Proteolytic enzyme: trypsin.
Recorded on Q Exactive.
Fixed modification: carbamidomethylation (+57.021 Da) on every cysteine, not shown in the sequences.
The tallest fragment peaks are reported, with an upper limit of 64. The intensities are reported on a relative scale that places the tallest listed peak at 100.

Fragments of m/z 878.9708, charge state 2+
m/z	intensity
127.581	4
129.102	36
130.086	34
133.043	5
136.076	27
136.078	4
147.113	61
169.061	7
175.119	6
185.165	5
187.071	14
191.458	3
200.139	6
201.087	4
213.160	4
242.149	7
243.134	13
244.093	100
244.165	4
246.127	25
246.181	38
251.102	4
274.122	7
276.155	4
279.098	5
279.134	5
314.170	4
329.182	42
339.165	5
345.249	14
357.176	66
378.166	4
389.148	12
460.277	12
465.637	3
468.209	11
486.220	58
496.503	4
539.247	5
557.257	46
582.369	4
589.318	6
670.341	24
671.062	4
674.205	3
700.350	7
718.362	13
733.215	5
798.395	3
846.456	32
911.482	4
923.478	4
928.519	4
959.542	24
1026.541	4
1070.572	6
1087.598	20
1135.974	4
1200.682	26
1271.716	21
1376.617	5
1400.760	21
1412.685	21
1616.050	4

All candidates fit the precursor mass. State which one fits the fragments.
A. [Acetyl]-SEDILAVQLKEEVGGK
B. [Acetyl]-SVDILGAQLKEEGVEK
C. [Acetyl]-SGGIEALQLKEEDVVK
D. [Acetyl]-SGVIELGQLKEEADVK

(C)

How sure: 99%
Fragment assignments: [(147.11, "y(1) +K"), (246.18, "y(2) +V"), (345.25, "y(3) +V"), (460.28, "y(4) +D"), (589.32, "y(5) +E"), (718.36, "y(6) +E"), (846.46, "y(7) +K"), (959.54, "y(8) +L"), (1087.60, "y(9) +Q"), (1200.68, "y(10) +L"), (1271.72, "y(11) +A"), (1400.76, "y(12) +E"), (187.07, "b(2) +[Acetyl]-SG"), (244.09, "b(3) +G"), (357.18, "b(4) +I"), (486.22, "b(5) +E"), (557.26, "b(6) +A"), (670.34, "b(7) +L"), (798.40, "b(8) +Q"), (911.48, "b(9) +L"), (1412.69, "b(13)"), (129.10, "y(1)-H2O"), (130.09, "y(1)-NH3"), (700.35, "y(6)-H2O"), (1070.57, "y(9)-NH3"), (169.06, "b(2)-H2O"), (339.17, "b(4)-H2O"), (468.21, "b(5)-H2O"), (539.25, "b(6)-H2O"), (329.18, "a(4)"), (201.09, "internal EA"), (242.15, "internal LQ"), (243.13, "internal IE"), (314.17, "internal IEA")]